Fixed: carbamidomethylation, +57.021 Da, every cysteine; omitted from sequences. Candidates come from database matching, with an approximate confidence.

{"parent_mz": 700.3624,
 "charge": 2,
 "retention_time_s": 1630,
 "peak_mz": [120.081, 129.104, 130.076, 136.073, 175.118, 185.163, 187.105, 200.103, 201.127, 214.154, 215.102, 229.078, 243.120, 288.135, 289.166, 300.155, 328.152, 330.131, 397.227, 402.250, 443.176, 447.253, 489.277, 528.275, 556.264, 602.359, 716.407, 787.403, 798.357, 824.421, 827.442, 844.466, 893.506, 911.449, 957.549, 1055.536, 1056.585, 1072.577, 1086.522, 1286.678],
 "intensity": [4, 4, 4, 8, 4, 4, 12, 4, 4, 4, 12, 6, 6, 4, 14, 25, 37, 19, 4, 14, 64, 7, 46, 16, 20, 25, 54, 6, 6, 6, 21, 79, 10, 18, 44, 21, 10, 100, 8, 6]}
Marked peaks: 175.12 [y1 +R], 289.17 [y2 +N], 402.25 [y3 +L], 489.28 [y4 +S], 602.36 [y5 +L], 716.41 [y6 +N], 844.47 [y7 +Q], 957.55 [y8 +I], 1072.58 [y9 +D], 1286.68 [y11 +DV], 229.08 [b2 +(ac)-AD], 328.15 [b3 +V], 443.18 [b4 +D], 556.26 [b5 +I], 798.36 [b7 +QN], 911.45 [b8 +L], 827.44 [y7-NH3], 1055.54 [y9-NH3], 528.28 [y9-NH3++], 300.16 [a3], 215.10 [internal-DV], 330.13 [internal-DVD]
Likeliest peptide: (ac)-ADVDIQNLSLNR (firm)
Error: -0.0 ppm | Cleavages seen: 11 of 11 | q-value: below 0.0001 | Precursor neutral mass: 1398.710 Da

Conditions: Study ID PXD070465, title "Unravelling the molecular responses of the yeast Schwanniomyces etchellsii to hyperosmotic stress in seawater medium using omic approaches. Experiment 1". Recorded for this sample: organism: Schwanniomyces etchellsii; strain: CECT 11406; material: yeast cells. The protein sample was treated with trypsin for digestion. Run on TripleTOF 6600+.